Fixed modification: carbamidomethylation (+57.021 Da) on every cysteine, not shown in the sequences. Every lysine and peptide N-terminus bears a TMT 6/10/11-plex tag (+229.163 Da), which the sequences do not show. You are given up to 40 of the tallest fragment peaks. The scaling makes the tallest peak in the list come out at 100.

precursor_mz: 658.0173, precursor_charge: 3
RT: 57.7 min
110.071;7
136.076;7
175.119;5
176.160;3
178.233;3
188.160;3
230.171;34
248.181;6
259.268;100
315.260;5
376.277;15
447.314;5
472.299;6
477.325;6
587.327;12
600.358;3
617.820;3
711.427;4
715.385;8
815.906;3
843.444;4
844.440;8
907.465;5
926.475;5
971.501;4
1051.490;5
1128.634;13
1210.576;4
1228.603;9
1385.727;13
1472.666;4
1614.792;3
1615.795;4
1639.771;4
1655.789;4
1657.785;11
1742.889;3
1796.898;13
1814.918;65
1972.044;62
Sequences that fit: unidentified
Precursor neutral mass: 1971.030 Da

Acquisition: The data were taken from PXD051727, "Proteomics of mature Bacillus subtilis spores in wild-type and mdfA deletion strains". organism=Bacillus subtilis PY79. The sample: strain: PY79; material: mature spores; extract: high pH reversed-phase peptide fraction; fraction: 2. Digestion enzyme: trypsin. The mass spectrometer was Orbitrap Fusion.